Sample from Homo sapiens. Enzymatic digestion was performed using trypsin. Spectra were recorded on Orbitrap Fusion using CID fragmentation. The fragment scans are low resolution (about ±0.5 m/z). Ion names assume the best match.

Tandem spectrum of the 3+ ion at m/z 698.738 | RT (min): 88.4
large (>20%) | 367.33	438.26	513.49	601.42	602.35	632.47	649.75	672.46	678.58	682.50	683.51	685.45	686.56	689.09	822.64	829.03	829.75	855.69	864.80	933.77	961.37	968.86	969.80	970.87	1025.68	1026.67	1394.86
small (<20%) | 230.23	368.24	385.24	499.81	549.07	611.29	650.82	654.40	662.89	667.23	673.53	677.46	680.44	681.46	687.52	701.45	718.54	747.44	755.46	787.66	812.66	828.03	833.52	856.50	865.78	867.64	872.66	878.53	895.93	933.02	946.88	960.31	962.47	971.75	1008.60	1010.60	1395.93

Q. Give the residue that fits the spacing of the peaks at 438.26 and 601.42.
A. The residue mass of tyrosine (Y) is 163.06, which matches the gap of 163.16.

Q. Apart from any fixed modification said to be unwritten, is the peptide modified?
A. Yes, the peptide is modified: a TMT 6/10/11-plex tag on the N-terminus and a TMT 6/10/11-plex tag on K11.

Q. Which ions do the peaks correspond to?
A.
* 385.24 = y3
* 1025.68 = y6
* 513.49 = y6²⁺
* 549.07 = y7²⁺
* 649.75 = y9²⁺
* 1394.86 = y10
* 747.44 = y11²⁺
* 829.03 = y12²⁺
* 864.80 = y13²⁺
* 438.26 = b2
* 601.42 = b3
* 499.81 = b7²⁺
* 855.69 = b11²⁺
* 689.09 = y10-H2O²⁺
* 682.50 = b4-H2O
* 672.46 = a4
* 367.33 = b1 or y3-H2O
* 602.35 = b3+i
* 1026.67 = y6+i
* 1395.93 = y10+i

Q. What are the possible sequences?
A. {"[TMT6plex]-HAYVPNSAPWK[TMT6plex]PIR": "very strong"}

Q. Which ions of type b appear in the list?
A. b2, b3, b7 and b11.

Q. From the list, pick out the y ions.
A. y3, y6, y7, y9, y10, y11, y12 and y13.